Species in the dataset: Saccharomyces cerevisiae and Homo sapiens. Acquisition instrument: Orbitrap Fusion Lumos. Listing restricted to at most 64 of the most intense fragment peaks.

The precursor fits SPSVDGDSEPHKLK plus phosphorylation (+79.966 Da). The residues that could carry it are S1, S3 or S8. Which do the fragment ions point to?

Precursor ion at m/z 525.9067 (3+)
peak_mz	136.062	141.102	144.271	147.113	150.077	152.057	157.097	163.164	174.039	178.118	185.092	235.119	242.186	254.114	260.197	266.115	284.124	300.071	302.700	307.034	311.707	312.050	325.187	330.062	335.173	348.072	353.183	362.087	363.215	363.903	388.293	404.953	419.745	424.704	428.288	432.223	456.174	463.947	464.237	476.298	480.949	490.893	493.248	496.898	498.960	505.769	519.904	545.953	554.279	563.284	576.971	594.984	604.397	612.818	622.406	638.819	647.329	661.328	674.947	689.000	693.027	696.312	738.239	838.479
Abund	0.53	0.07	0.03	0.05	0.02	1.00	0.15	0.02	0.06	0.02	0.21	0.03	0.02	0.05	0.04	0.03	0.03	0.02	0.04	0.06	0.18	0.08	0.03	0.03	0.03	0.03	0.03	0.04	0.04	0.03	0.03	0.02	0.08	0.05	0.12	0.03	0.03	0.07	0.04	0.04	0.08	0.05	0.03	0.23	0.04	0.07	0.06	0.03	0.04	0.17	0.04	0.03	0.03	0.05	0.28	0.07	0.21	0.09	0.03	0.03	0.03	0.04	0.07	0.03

Site assignment: S3 (SPS(+79.97)VDGDSEPHKLK). S3 fits b2 at 185.092 and y12²⁺ at 696.312; the alternative, S1, fails to. The observation of y7²⁺ at 419.745, y9²⁺ at 505.769 and y10²⁺ at 563.284 is consistent with S3 and inconsistent with S8.

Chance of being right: 99%
Ion assignments: 147.113: y1, 260.197: y2, 388.293: y3, 622.406: y5, 311.707: y5²⁺, 838.479: y7, 419.745: y7²⁺, 505.769: y9²⁺, 563.284: y10²⁺, 612.818: y11²⁺, 696.312: y12²⁺, 496.898: y13³⁺, 185.092: b2, 738.239: b7, 242.186: y2-H2O, 554.279: y10-H2O²⁺, 647.329: y12-H3PO4²⁺, 254.114: b3-H3PO4, 353.183: b4-H3PO4, 157.097: a2, 493.248: precursor-H3PO4³⁺, 519.904: precursor-H2O³⁺, 363.215: int(PHK), 476.298: int(PHKL)